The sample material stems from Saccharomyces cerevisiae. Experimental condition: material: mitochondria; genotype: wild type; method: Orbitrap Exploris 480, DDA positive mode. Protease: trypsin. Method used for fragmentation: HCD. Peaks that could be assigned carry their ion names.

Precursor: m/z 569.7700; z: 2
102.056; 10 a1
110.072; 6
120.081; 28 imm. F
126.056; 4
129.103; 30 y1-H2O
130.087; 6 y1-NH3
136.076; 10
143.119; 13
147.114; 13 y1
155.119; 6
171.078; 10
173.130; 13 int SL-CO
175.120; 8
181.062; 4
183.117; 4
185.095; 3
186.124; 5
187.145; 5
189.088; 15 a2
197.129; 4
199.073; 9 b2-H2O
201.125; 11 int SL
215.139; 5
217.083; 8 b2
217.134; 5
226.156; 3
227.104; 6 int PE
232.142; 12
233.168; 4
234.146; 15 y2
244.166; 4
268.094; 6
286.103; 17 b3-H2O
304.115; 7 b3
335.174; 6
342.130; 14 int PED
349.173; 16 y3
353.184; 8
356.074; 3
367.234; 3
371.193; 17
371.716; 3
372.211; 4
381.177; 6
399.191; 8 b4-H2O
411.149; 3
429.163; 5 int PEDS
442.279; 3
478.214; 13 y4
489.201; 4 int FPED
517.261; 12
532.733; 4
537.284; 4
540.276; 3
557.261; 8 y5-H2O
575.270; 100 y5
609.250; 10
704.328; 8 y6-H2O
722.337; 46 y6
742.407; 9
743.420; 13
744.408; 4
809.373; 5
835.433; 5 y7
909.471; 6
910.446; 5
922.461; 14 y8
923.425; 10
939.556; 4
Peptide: ESSLFPEDSK - 0.99
Modifications: none
Elemental formula: C49H75N11O20
Mass error: +5.7 ppm
Backbone bonds with an ion: 8 of 9
Protein match: Autophagy-related protein 33 (ATG33, Q06485)
Position in protein: 111-120
Protein's organism: Saccharomyces cerevisiae
Observed mass: 1137.525 Da